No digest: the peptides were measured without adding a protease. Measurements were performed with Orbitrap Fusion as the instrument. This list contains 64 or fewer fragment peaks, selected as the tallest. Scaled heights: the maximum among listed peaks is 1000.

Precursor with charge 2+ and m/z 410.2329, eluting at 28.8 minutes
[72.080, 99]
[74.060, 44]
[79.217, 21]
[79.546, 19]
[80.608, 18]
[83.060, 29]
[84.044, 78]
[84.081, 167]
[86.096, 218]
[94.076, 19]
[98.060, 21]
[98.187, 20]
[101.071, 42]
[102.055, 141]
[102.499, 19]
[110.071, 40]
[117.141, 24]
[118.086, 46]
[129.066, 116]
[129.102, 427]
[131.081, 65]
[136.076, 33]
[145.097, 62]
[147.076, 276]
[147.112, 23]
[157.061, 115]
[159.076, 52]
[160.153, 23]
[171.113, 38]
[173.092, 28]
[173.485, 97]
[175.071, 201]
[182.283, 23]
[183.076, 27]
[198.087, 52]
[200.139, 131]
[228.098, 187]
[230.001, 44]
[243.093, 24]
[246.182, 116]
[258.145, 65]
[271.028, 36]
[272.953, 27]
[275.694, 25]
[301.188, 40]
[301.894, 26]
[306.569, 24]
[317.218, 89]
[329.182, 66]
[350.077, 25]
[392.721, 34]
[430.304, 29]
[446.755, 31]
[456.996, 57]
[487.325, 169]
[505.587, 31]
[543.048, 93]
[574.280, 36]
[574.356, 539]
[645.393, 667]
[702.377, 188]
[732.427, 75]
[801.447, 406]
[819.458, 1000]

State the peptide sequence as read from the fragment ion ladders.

Charge 2+ and m/z 410.2329 put the neutral mass of the precursor at 818.451 Da.

Here is the y series, read from the C-terminus and starting from water plus a proton (19.018):
y1 118.086: +99.068 = V
y2 246.182: +128.096 = K
y3 317.218: +71.036 = A
y4 430.304: +113.086 = L/I
y5 487.325: +57.021 = G
y6 574.356: +87.031 = S
y7 645.393: +71.037 = A
y8 732.427: +87.034 = S
End of the y ladder to MH+: 87.03 = S

b ions, from the N-terminus, starting at a proton (1.007):
b2 175.071: +174.064 = a gap, perhaps A + C, or S + S
b ion 574.280: +399.209 = a gap that this step does not resolve
b ion 702.377: +128.097 = K
From the last b ion up to MH+ less water: 99.07 = V

The peptide assignment is SSASGLAKV, for which the calculated mass is 818.450 Da. These steps cannot tell L from I.

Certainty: 0.99
Fragment annotation: 819.458 parent, 645.393 y7, 574.356 y6, 147.076 a2, 86.096 imm. L/I, 175.071 b2, 702.377 b8, 228.098 b3-18, 487.325 y5, 84.081 imm. K-17, 200.139 AK internal, 246.182 y2, 157.061 b2-18, 72.080 imm. V, 317.218 y3, 732.427 y8, 329.182 ASGL internal, 258.145 SGL internal, 131.081 SA-28 internal, 159.076 SA internal, 118.086 y1, 171.113 GL internal, 574.280 b7, 430.304 y4